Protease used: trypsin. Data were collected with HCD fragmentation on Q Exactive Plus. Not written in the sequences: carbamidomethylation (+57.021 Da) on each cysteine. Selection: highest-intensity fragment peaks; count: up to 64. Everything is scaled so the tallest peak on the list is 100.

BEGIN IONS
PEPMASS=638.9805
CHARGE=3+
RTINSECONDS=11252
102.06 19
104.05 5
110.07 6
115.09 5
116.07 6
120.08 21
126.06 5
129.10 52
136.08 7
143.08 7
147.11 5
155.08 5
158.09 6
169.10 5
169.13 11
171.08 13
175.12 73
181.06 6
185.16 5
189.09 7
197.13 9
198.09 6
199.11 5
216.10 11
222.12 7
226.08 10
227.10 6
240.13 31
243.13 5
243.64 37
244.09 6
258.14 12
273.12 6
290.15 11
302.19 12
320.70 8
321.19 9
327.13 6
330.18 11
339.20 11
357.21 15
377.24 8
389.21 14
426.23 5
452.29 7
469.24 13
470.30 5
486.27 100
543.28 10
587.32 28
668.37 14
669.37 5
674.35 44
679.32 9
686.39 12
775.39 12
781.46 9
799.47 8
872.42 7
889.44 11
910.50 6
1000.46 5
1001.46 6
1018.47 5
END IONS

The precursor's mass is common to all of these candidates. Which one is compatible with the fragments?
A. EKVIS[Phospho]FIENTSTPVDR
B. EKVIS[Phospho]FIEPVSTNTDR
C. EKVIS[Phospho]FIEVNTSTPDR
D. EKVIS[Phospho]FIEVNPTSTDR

Select A (EKVIS[Phospho]FIENTSTPVDR).

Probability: 99%
Interpreted peaks:
  486.27 y4
  175.12 y1
  674.35 y6
  243.64 y4++
  240.13 b2-H2O
  587.32 y5
  120.08 imm. F
  102.06 a1
  357.21 b3
  389.21 y3
  171.08 internal TS-H2O
  469.24 y4-NH3
  686.39 b6-H3PO4
  775.39 y7
  258.14 b2
  339.20 b3-H2O
  889.44 y8
  290.15 y2
  216.10 internal NT
  169.13 internal PV-CO
  226.08 internal EN-H2O
  197.13 internal PV
  799.47 b7-H3PO4
  872.42 y8-NH3
  452.29 b4-H2O
  189.09 internal TS
  158.09 y1-NH3
  1001.46 y9-NH3
  273.12 y2-NH3
  198.09 internal NT-H2O
  244.09 internal EN
  470.30 b4
  243.13 internal IE
  1018.47 y9
  199.11 internal TP